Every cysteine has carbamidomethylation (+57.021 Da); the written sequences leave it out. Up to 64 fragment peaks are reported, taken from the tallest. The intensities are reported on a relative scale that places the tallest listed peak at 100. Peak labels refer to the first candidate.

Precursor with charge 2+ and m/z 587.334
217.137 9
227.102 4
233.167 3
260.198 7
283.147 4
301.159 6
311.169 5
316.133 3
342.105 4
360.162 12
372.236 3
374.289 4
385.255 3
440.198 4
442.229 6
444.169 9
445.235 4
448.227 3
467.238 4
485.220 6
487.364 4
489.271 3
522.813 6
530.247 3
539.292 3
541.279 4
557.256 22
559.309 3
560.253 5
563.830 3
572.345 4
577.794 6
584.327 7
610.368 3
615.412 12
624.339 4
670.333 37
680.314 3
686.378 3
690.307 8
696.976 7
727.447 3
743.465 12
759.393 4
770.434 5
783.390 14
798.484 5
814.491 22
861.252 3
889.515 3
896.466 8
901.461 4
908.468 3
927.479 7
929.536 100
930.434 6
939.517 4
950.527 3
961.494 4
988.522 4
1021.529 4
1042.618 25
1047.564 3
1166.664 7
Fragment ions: y2 +LK (260.20) | y5 +EIL (615.41) | y6 +Q (743.47) | y6++ (372.24) | y7 +A (814.49) | y8 +D (929.54) | y9 +L (1042.62) | b3 +MLD (360.16) | b8-H2O (896.47) | a2 (217.14) | int. AQEI (442.23)
Peptide: MLDAQEILLK
Conf.: 99%
Monoisotopic mass: 1172.6475 Da
Intensity explained: 43%
Backbone bonds with an ion: 6 of 9
Organism: Flavobacterium johnsoniae

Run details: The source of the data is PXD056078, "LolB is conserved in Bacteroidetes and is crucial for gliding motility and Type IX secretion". The sample was obtained from Flavobacterium johnsoniae. The peptides result from digestion with trypsin. Recorded on timsTOF Pro.